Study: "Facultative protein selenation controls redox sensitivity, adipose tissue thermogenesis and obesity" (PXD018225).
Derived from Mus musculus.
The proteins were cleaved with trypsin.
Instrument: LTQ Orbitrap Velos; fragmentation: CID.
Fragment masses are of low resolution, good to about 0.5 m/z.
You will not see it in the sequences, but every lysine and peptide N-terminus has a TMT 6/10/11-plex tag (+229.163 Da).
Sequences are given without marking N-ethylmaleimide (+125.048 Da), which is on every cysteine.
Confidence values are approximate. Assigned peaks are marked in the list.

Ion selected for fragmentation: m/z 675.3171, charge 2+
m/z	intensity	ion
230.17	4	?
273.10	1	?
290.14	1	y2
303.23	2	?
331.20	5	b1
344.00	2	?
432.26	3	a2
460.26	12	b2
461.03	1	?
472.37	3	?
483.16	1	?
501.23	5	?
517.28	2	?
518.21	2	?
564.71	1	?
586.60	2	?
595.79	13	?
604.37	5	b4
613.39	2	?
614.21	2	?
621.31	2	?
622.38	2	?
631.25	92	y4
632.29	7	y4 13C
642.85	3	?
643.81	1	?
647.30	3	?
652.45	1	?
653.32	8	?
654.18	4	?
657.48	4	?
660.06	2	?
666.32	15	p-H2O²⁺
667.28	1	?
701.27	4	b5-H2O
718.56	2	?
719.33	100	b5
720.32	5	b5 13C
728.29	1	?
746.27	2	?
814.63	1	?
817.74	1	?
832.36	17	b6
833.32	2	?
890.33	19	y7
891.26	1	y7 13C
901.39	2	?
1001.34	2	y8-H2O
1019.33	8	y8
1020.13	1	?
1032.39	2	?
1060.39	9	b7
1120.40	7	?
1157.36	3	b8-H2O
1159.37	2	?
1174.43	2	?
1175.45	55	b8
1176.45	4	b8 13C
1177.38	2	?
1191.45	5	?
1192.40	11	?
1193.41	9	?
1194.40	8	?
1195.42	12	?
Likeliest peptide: TEGSDLCDR, probability 0.99
PTMs: only the fixed ones
Chemical formula: C51[13C]4H89N14[15N]O22S
Explained intensity: 72%
Bond coverage: 7 of 8
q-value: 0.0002
Protein: Dolichyl-diphosphooligosaccharide--protein glycosyltransferase subunit 1 (Rpn1, Q91YQ5)
Location: 540-548
Species: Mus musculus
Measured neutral mass: 1348.620 Da
Order not fixed by the main ion series: G3-S4